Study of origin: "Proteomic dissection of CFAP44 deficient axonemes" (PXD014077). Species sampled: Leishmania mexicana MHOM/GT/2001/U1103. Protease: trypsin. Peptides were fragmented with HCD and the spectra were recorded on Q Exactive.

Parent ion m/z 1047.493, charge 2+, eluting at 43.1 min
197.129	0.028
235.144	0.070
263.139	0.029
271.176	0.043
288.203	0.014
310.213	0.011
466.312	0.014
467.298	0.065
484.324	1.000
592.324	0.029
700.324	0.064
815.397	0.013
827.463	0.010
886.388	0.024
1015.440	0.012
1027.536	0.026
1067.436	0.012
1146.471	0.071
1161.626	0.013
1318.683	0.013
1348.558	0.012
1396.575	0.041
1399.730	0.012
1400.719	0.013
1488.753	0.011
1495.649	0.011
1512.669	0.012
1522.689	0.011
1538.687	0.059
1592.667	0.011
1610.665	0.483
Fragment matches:
mz,ion
484.32,y4
1610.67,b14
235.14,a2
467.30,y4-NH3
271.18,y2-NH3
1396.58,b12
592.32,y10++
263.14,b2
197.13,internal PV
1027.54,y9
466.31,y4-H2O
288.20,y2
815.40,y14++
1067.44,b9
1495.65,b13
310.21,internal PVL
1592.67,b14-H2O
827.46,y7
Putative peptide: YVSDMEADREAEVDPVLR (0.99)
Chemical formula: C88H140N24O33S | Theoretical neutral mass: 2092.9735 Da | Explained intensity: 85% | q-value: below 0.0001 | Protein: Paraflagellar rod protein (LMXM_07_0310, E9AL41) | Position in protein: 635-652 | Organism: Leishmania mexicana | Precursor neutral mass: 2092.971 Da | Residues whose order the peaks leave open: Y1-V2, S3-D4, M5-D8, E10-A11, P15-V16, L17-R18